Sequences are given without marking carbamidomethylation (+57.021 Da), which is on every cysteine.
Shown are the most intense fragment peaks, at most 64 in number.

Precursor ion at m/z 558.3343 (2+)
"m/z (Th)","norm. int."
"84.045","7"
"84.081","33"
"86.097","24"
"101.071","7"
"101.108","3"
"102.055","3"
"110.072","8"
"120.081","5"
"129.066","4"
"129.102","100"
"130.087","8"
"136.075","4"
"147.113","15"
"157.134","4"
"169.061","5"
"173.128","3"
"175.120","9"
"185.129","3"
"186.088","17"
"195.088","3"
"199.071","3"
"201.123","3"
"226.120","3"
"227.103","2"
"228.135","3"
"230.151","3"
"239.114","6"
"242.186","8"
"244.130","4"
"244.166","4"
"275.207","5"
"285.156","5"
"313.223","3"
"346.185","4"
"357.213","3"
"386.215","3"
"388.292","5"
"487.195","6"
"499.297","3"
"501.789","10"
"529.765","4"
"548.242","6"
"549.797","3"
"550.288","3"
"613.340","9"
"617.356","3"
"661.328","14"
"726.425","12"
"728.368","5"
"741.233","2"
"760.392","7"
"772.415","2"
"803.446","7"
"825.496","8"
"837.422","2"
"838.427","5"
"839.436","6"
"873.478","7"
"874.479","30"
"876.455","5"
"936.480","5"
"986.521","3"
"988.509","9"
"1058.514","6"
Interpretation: LKAWNDIKK (confidence 0.99)
Molecular formula: C52H86N14O13
Calculated monoisotopic mass: 1114.6499 Da
Error: +3.7 ppm
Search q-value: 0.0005
From protein: Large ribosomal subunit protein uL4 (RPL4, P36578)
Species: Homo sapiens
Observed mass: 1114.654 Da
Order not shown by the fragments: none
Ion assignments:
84.081  imm. K-NH3
86.097  imm. L/I
101.108  imm. K
129.102  y1-H2O+
130.087  y1-NH3+
147.113  y1+
242.186  b2+
275.207  y2+
313.223  b3+
357.213  internal-DIK
386.215  internal-KAW
388.292  y3+
487.195  internal-AWND
499.297  b4+
501.789  y8++
613.340  b5+
617.356  y5+
728.368  b6+
803.446  y6+
874.479  y7+

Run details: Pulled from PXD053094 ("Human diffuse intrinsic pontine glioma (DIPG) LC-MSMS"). The sample was obtained from Homo sapiens. Cleavage enzyme: trypsin. Instrument: Q Exactive HF; fragmentation: HCD.